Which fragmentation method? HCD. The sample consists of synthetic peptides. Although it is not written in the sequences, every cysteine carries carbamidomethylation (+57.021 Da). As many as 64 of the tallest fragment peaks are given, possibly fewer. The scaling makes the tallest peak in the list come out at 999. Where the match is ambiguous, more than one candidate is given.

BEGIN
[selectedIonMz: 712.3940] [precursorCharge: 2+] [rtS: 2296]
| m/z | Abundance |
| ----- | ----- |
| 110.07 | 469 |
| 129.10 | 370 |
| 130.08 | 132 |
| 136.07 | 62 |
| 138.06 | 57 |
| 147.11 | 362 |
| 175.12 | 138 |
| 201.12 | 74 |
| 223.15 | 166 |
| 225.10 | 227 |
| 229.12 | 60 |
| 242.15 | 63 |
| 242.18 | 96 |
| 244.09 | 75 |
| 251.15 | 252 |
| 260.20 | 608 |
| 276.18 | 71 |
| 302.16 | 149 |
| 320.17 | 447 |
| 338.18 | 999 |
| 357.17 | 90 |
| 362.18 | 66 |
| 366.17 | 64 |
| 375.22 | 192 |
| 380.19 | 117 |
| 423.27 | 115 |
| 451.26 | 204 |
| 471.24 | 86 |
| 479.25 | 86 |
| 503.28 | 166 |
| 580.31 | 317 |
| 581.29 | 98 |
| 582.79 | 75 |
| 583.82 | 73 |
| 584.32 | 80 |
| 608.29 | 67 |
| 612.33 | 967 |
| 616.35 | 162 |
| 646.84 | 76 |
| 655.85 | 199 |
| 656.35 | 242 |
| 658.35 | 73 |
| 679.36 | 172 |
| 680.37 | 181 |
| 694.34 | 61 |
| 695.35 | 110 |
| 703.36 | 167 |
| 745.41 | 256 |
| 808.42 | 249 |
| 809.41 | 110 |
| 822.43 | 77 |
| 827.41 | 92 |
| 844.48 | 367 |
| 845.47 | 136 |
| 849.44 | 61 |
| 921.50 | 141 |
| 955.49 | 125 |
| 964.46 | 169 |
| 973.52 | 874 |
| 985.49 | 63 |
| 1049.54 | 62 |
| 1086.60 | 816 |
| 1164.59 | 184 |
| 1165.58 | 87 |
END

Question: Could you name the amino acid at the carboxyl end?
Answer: Lysine, symbol K.

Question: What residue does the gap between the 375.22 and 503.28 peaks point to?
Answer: Here the gap is 128.06, a match for glutamine (Q) with its residue mass of 128.06.

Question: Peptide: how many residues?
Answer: 12 residues.

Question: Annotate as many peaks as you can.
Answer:
110.07	immonium H
129.10	y(1)-H2O
130.08	y(1)-NH3
147.11	y(1)
201.12	b(2)
225.10	SH internal
229.12	EV internal
242.15	LQ internal
242.18	y(2)-H2O
251.15	HL internal
260.20	y(2)
320.17	b(3)-H2O
338.18	b(3)
375.22	y(3)
423.27	a(4)
451.26	b(4)
503.28	y(4)
580.31	b(5)
582.79	b(10)^2
612.33	y(10)^2
616.35	y(5)
646.84	y(11)-H2O^2
655.85	y(11)^2
656.35	y(11)^2 isotope
679.36	b(6)
745.41	y(6)
808.42	b(7)
844.48	y(7)
921.50	b(8)
973.52	y(8)
1049.54	b(9)
1086.60	y(9)
1164.59	b(10)

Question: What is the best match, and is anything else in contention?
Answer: LSHLEVELQDLK, 0.99

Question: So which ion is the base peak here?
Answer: The m/z 338.18 peak is b(3), meaning the first 3 residues (LSH), charge 1+.

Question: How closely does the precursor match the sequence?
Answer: Theory gives m/z 712.3932; the error is then +1.1 ppm.